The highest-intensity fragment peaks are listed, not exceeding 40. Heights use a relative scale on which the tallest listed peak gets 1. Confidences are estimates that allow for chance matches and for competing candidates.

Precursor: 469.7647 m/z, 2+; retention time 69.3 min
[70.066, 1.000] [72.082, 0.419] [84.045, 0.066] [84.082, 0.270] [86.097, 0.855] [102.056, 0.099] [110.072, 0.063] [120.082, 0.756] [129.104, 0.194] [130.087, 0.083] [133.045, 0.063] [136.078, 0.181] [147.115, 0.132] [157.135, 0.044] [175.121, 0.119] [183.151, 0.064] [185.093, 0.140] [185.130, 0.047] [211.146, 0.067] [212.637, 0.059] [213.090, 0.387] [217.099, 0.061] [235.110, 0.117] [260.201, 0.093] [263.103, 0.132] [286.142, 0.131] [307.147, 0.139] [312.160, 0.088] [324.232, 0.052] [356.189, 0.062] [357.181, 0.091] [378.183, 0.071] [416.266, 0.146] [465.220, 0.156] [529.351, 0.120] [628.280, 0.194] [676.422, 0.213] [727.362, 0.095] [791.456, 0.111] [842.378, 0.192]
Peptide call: FDFLLQR
Conf.: 0.85
Chemical formula: C45H67N11O11
Monoisotopic mass: 937.5022 Da
Precursor error: +13.5 ppm
Source protein: DNA polymerase epsilon catalytic subunit A (POLE, Q07864)
Precursor neutral mass: 937.515 Da
Termini: one end was not made by the enzyme
Identified fragments: 84.045 immonium Q-NH3, 86.097 immonium L/I, 120.082 immonium F, 175.121 y1, 235.110 a2, 263.103 b2, 416.266 y3, 529.351 y4, 676.422 y5, 791.456 y6

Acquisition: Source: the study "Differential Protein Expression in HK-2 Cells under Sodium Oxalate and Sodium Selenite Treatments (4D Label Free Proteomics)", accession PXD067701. Origin (species): Homo sapiens. The sample: strain: HK-2; material: cells. Enzyme used for proteolysis: trypsin. Acquisition: HCD on Q Exactive.